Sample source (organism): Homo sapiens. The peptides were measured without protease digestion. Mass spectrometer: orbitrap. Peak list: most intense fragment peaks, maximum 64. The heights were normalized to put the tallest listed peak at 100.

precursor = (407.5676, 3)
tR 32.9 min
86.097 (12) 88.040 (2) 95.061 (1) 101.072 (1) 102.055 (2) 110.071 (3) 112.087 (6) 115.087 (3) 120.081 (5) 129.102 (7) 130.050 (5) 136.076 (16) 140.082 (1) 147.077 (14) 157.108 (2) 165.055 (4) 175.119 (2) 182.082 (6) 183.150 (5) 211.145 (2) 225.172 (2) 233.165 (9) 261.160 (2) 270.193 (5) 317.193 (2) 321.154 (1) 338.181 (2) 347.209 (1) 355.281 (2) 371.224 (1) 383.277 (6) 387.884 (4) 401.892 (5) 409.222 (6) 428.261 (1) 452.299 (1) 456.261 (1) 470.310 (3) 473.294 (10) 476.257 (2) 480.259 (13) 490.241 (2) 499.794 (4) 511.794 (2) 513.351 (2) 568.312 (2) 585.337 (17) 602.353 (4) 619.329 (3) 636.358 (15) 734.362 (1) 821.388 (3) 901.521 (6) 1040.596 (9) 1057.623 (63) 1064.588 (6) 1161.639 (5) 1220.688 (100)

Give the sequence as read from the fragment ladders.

The neutral mass of the precursor (m/z 407.5676, 3+) is 1219.681 Da.

The y ions, taken from the C-terminus, build up from water plus a proton (19.018):
y1 182.082: +163.064 = Y
y2 338.181: +156.099 = R
y3 409.222: +71.041 = A
y4 480.259: +71.037 = A
y5 636.358: +156.099 = R
y(n) 1064.588: +428.230 = a stretch of undetermined residues
The whole peptide (MH+) lies 156.10 above the last y ion, matching R

The b-ion series, read from the N-terminus, with a start of 1.007 (one proton):
b2 270.193: +269.186 = possibly L/I + R
b3 383.277: +113.084 = L/I
b4 470.310: +87.033 = S
b5 585.337: +115.027 = D

The complement of y 1064.588 lies 113.09 from b 270.193: L/I

matched_peptide = RLISDRAARY; calculated_mass = 1219.679 Da. These steps cannot tell L from I.

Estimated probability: 0.99
Matched peaks:
ion	m/z
y1	182.082
y2	338.181
y3	409.222
y4	480.259
y5	636.358
y8^2	476.257
y9	1064.588
b2	270.193
b3	383.277
b4	470.310
b5	585.337
b6^2	371.224
y2-NH3	321.154
y5-NH3	619.329
y6-NH3	734.362
y7-NH3	821.388
b4-H2O	452.299
b5-NH3	568.312
b9-NH3^2	511.794
a3	355.281
precursor-NH3^3	401.892
precursor	1220.688
imm. L/I	86.097
imm. D	88.040
imm. R-NH3	112.087
imm. Y	136.076